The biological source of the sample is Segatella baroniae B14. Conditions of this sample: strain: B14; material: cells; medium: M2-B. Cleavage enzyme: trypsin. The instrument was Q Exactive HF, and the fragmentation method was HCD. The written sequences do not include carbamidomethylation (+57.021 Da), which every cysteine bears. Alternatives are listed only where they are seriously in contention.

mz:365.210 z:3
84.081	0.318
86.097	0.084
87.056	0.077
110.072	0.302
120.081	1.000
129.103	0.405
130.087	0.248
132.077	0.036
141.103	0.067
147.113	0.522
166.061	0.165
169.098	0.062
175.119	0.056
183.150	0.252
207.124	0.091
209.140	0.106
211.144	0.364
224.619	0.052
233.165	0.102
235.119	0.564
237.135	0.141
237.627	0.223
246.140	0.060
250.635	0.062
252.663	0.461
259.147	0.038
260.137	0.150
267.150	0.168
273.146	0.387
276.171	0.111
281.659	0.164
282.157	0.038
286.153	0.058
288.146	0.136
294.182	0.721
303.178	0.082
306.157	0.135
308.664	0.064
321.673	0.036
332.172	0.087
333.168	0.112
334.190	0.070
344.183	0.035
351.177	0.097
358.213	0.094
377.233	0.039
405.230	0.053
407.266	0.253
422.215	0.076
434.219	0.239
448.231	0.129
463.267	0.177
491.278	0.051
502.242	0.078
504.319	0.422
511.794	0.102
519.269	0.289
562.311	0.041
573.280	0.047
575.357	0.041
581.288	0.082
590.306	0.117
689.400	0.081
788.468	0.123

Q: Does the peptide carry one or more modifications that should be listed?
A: No modification to report.

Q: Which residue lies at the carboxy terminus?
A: Lysine (K)

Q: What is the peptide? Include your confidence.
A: APHVNAPLFK (almost certain)

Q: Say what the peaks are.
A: [(84.081, "imm. K-NH3"), (86.097, "imm. L/I"), (87.056, "imm. N"), (110.072, "imm. H"), (120.081, "imm. F"), (129.103, "y1-H2O"), (130.087, "y1-NH3"), (141.103, "a2"), (147.113, "y1"), (169.098, "b2"), (183.150, "int PL-CO"), (207.124, "int PH-CO"), (209.140, "int HV-CO"), (211.144, "int PL"), (235.119, "int PH"), (237.135, "int HV"), (252.663, "y4++"), (260.137, "b5++"), (276.171, "y2-H2O"), (288.146, "b3-H2O"), (294.182, "y2"), (306.157, "b3"), (334.190, "int PHV"), (344.183, "b7++"), (351.177, "int HVN"), (358.213, "int PLF"), (377.233, "a4"), (405.230, "b4"), (407.266, "y3"), (422.215, "int HVNA"), (448.231, "int PHVN"), (463.267, "y8++"), (502.242, "b5-NH3"), (504.319, "y4"), (511.794, "y9++"), (519.269, "b5"), (562.311, "a6"), (573.280, "b6-NH3"), (575.357, "y5"), (590.306, "b6"), (689.400, "y6"), (788.468, "y7")]

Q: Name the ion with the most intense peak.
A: m/z 120.081 is identified as imm. F, representing the immonium ion of phenylalanine.